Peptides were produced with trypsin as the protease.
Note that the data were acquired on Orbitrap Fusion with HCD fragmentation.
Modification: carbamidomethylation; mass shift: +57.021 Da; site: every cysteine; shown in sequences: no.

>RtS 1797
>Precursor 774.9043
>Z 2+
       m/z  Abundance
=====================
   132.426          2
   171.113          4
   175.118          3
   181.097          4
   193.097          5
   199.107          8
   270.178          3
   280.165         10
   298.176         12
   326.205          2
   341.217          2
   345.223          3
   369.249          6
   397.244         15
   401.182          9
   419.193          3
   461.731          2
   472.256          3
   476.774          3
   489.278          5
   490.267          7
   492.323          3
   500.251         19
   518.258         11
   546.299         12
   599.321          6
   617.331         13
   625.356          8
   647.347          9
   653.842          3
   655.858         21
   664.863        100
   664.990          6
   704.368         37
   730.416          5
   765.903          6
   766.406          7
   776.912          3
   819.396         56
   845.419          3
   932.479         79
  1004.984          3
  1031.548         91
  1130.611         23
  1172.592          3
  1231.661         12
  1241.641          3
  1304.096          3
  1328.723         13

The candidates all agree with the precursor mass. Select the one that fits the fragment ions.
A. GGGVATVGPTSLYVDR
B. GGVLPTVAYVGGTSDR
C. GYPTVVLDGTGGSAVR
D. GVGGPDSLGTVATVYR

C, i.e. GYPTVVLDGTGGSAVR. For the b and y ions, the match counts are 2 for A, 1 for B, 17 for C and 1 for D.

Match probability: 99%
What each peak is:
664.863: y14^2
1031.548: y11
932.479: y10
819.396: y9
704.368: y8
1130.611: y12
655.858: y14-H2O^2
500.251: b5-H2O
397.244: internal PTVV
617.331: b6
1328.723: y14
546.299: y6
298.176: internal PTV
1231.661: y13
518.258: b5
280.165: internal PTV-H2O
401.182: b4-H2O
647.347: y7
625.356: internal PTVVLD
199.107: internal PT
490.267: a5
766.406: prec-H2O^2 iso1
599.321: b6-H2O
765.903: prec-H2O^2
489.278: y5
730.416: b7
193.097: a2
181.097: internal PT-H2O
171.113: internal AV
345.223: y3
472.256: y5-NH3
419.193: b4
175.118: y1